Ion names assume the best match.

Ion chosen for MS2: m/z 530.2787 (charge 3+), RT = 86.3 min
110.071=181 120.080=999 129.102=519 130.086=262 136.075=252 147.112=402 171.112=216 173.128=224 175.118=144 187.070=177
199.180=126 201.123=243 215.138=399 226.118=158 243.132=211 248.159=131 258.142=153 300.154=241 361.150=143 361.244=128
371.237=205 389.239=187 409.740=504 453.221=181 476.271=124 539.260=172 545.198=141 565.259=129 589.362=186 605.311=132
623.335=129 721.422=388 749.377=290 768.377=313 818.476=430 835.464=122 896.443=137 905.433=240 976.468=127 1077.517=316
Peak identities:
147.112,y1 +K
248.159,y2 +T
361.244,y3 +L
476.271,y4 +D
605.311,y5 +E
768.377,y6 +Y
905.433,y7 +H
453.221,y7²⁺
976.468,y8 +A
1077.517,y9 +T
539.260,y9²⁺
171.112,b2 +LG
300.154,b3 +E
129.102,y1-H2O
130.086,y1-NH3
545.198,int HYED
110.071,immonium H
136.075,immonium Y
Best match: LGELVTAHYEDLTK, probability 0.99
Chemical formula: C71H113N17O24
Calculated mass: 1587.8144 Da
Mass error: -0.1 ppm
Matched intensity: 42%

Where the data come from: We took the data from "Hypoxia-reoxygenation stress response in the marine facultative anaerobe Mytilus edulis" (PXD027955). The sample analysed here came from Mytilus edulis. Proteins were cut into peptides with trypsin. What were the spectra measured on? Q Exactive.